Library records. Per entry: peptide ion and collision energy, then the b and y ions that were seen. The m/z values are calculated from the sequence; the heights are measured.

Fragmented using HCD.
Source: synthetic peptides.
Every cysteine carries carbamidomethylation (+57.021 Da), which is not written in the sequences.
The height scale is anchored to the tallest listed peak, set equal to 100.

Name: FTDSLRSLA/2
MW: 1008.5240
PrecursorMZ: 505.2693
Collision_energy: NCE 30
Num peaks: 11
249.123 23 b2
360.687 2 b6++
364.150 3 b3
404.203 3 b7++
446.272 7 y4
559.356 6 y5
646.388 28 y6
761.415 100 y7
807.400 5 b7
862.463 41 y8
920.484 2 b8

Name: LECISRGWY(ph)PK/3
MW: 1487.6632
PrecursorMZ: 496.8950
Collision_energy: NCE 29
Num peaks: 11
147.113 6 y1
243.134 16 b2
244.166 22 y2
403.165 3 b3
443.702 2 y6++
487.218 15 y7++
543.760 17 y8++
623.776 100 y9++
688.297 46 y10++
730.296 6 y5
973.429 4 y7

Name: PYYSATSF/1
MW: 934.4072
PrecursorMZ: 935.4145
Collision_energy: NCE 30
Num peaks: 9
166.086 3 y1
253.118 7 y2
261.123 100 b2
354.166 6 y3
424.187 43 b3
511.219 25 b4
582.256 14 b5
675.298 4 y6
683.304 4 b6

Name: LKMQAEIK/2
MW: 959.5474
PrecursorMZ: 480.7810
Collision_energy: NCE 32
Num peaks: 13
147.113 18 y1
242.186 19 b2
260.197 29 y2
373.227 6 b3
389.239 5 y3
424.239 47 y7++
460.277 16 y4
572.323 2 b5
588.335 13 y5
701.365 10 b6
719.376 100 y6
814.449 2 b7
847.471 11 y7

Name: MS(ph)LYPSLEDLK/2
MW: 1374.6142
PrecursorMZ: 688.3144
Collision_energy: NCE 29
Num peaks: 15
147.113 3 y1
260.197 6 y2
299.046 3 b2
375.224 3 y3
401.221 6 y7++
412.130 5 b3
482.753 2 y8++
504.266 3 y4
575.194 3 b4
617.350 2 y5
704.383 5 y6
801.435 100 y7
964.499 21 y8
1077.583 4 y9
1244.581 1 y10

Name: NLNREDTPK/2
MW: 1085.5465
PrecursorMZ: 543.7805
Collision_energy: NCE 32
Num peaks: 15
147.113 38 y1
228.134 7 b2
244.166 98 y2
342.177 3 b3
345.213 35 y3
422.201 3 b7++
430.217 3 y7++
460.240 6 y4
486.759 5 y8++
498.278 4 b4
589.283 4 y5
627.321 8 b5
742.348 90 b6
843.396 100 b7
859.427 13 y7

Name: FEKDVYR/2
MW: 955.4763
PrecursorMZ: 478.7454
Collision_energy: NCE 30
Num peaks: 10
175.119 20 y1
277.118 19 b2
338.182 8 y2
340.690 37 y5++
405.213 11 b3
437.251 32 y3
520.240 4 b4
552.278 69 y4
680.373 100 y5
809.415 34 y6

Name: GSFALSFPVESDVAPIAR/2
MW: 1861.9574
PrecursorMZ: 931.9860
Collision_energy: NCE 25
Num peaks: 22
175.119 2 y1
246.156 2 y2
292.129 6 b3
363.166 15 b4
456.293 13 y4
476.250 9 b5
527.330 7 y5
563.282 8 b6
577.314 5 y11++
626.398 3 y6
650.848 6 y12++
710.351 8 b7
741.425 2 y7
750.906 1 y14++
828.457 7 y8
957.500 5 y9
1056.568 3 y10
1153.621 100 y11
1300.690 17 y12
1387.722 24 y13
1407.679 1 b14
1500.806 4 y14

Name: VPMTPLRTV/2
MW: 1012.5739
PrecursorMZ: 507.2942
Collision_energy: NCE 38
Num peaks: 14
197.128 13 b2
219.134 2 y2
293.190 10 y5++
328.169 2 b3
343.713 1 y6++
375.235 4 y3
429.217 2 b4
448.755 8 b8++
457.760 5 y8++
488.319 6 y4
585.372 100 y5
686.420 85 y6
817.460 84 y7
914.513 25 y8

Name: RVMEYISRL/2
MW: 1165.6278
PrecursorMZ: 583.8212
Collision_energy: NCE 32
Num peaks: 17
132.102 10 y1
256.177 5 b2
288.203 4 y2
375.235 8 y3
387.217 6 b3
396.707 3 b6++
440.223 3 b7++
488.319 5 y4
516.260 58 b4
518.274 100 b8++
651.382 48 y5
679.323 78 b5
780.425 19 y6
792.407 72 b6
879.439 39 b7
911.466 51 y7
1010.534 51 y8